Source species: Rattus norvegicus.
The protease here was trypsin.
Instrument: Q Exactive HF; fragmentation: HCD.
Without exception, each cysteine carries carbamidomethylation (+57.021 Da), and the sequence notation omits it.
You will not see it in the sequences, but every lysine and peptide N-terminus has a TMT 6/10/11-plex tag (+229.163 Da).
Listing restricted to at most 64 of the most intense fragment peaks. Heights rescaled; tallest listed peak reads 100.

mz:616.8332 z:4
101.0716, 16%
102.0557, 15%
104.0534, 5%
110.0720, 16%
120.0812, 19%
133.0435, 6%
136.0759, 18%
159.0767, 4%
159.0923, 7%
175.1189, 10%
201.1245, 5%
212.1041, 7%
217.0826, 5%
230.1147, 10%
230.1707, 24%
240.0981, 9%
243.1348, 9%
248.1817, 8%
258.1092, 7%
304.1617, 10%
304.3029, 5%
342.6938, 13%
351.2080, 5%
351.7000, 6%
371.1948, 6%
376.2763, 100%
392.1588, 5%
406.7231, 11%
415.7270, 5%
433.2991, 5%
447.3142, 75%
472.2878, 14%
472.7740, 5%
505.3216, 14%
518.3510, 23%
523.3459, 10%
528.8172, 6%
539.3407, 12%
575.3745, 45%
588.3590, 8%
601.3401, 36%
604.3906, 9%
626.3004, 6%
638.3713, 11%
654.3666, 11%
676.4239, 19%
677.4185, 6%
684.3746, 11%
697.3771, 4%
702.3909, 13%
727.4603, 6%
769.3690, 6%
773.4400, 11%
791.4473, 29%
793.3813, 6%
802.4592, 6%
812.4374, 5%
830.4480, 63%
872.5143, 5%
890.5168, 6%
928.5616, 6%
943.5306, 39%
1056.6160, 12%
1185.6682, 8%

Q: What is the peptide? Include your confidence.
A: {"ELETQLLEQCTVDTGAAK": 0.99}

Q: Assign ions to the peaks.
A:
  101.0716 immonium Q
  102.0557 immonium E
  133.0435 immonium C(cam)
  159.0767 int(TG)
  201.1245 int(TV)
  212.1041 int(TQ-H2O)
  217.0826 int(DT)
  230.1147 int(TQ)
  230.1707 intact tag
  240.0981 int(EQ-H2O)
  243.1348 int(LE)
  258.1092 int(EQ)
  371.1948 int(LEQ)
  376.2763 y1+
  447.3142 y2+
  518.3510 y3+
  575.3745 y4+
  601.3401 b3+
  676.4239 y5+
  684.3746 b4-H2O+
  702.3909 b4+
  773.4400 y6-H2O+
  791.4473 y6+
  812.4374 b5-H2O+
  830.4480 b5+
  872.5143 y7-H2O+
  890.5168 y7+
  943.5306 b6+
  1056.6160 b7+
  1185.6682 b8+